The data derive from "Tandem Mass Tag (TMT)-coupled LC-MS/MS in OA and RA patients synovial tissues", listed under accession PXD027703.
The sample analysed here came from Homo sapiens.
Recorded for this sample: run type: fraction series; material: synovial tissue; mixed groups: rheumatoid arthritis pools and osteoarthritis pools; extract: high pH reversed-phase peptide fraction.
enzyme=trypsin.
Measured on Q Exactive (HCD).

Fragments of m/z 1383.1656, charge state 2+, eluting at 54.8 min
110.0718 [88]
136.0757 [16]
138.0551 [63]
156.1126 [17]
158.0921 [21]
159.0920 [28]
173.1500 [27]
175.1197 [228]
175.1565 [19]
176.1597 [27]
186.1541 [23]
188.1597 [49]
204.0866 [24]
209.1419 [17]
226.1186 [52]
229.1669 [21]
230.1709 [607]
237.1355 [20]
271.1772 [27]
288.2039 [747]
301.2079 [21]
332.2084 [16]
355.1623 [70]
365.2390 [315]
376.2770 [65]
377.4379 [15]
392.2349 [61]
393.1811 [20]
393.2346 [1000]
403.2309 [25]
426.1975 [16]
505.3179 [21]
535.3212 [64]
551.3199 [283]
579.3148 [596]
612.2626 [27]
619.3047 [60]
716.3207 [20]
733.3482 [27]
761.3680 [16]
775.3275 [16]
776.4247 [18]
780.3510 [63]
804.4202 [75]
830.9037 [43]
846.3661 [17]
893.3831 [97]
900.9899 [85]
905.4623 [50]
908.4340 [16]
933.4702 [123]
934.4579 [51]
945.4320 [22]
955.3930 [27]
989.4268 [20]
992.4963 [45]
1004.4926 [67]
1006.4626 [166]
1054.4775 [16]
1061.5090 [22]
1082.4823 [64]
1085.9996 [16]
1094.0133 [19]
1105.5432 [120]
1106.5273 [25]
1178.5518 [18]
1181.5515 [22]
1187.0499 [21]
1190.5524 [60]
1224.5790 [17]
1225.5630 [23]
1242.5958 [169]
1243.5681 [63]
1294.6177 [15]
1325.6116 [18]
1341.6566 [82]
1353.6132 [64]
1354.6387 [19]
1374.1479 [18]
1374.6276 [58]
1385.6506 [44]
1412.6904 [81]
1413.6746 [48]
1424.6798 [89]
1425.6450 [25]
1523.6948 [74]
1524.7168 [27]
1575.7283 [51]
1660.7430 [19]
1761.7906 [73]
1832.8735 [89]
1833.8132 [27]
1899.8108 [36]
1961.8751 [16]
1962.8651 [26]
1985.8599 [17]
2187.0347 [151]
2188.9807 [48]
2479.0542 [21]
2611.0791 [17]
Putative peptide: [TMT6plex]-YWPQEAGEYAVHVLC[Carbamidomethyl]NSEDIR (confidence 0.99)
Elemental formula: C120[13C]4H182N31[15N]O38S
Precursor mass error: +1.8 ppm
Bonds covered: 18 of 20
Protein's organism: Homo sapiens
Residues the ladder does not order: P3-Q4, S17-E18
What each peak is:
175.1197 y1
288.2039 y2
403.2309 y3
619.3047 y5
733.3482 y6
893.3831 y7
1006.4626 y8
1105.5432 y9
1242.5958 y10
1341.6566 y11
1412.6904 y12
1575.7283 y13
1761.7906 y15
1832.8735 y16
1961.8751 y17
2187.0347 y19
1094.0133 y19++
1187.0499 y20++
393.2346 b1
579.3148 b2
804.4202 b4
933.4702 b5
1004.4926 b6
1061.5090 b7
1190.5524 b8
1353.6132 b9
1424.6798 b10
830.9037 b12++
158.0921 y1-NH3
271.1772 y2-NH3
716.3207 y6-NH3
989.4268 y8-NH3
1224.5790 y10-H2O
1225.5630 y10-NH3
908.4340 y16-NH3++
1178.5518 y20-NH3++
365.2390 a1
551.3199 a2
1374.1479 parent-H2O++
1374.6276 parent-NH3++
209.1419 int(VH-CO)
226.1186 int(PQ)
237.1355 int(VH)
355.1623 int(PQE)
426.1975 int(PQEA)
612.2626 int(PQEAGE)
110.0718 immonium H
136.0757 immonium Y
159.0920 immonium W
230.1709 intact tag
1962.8651 y17 isotope